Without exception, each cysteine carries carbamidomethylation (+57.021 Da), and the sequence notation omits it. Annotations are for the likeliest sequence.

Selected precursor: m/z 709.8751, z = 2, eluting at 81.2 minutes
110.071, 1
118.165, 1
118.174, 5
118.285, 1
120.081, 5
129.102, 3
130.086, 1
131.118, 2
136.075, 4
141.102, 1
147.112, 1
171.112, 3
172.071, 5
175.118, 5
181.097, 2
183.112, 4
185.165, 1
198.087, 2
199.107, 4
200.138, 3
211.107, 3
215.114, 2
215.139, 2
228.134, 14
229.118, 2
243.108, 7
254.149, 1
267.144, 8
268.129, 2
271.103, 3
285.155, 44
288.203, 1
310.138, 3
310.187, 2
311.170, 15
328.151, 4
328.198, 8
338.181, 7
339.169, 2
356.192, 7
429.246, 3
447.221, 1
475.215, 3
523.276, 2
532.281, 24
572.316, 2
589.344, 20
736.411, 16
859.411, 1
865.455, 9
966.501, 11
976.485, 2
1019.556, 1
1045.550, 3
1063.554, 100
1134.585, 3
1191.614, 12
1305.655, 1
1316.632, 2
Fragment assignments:
175.12: y1
288.20: y2
589.34: y5
736.41: y6
865.46: y7
966.50: y8
1063.55: y9
532.28: y9^2+
1134.59: y10
1191.61: y11
1305.66: y12
228.13: b2
285.16: b3
356.19: b4
572.32: y5-17
1045.55: y9-18
523.28: y9-18^2+
211.11: b2-17
267.14: b3-18
268.13: b3-17
338.18: b4-18
339.17: b4-17
200.14: a2
328.20: a4
171.11: int(PT-28)
172.07: int(NG)
181.10: int(PT-18)
199.11: int(PT)
243.11: int(NGA)
310.14: int(PTE-18)
328.15: int(PTE)
475.22: int(PTEF)
120.08: F immonium
Shortlist: {"LNGAPTEFPGFIR": "confident"}
Mods: none; Molecular formula: C66H99N17O18; Calculated monoisotopic mass: 1417.7354 Da; Explained intensity: 84%; Bond coverage: 10 of 12; Protein: peptidylprolyl isomerase (AXG93_3678s1060, A0A176W7Y0); Position in protein: 130-142; Organism: Marchantia polymorpha; Observed mass: 1417.736 Da; Residues whose order the peaks leave open: P9-F11

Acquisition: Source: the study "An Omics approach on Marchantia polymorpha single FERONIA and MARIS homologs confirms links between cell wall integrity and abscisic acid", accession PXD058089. Source species: Marchantia polymorpha. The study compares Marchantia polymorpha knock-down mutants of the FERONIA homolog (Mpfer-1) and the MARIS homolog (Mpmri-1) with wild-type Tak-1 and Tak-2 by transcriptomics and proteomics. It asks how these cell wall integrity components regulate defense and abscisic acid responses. Enzyme used for proteolysis: trypsin. Acquired on Q Exactive Plus with HCD.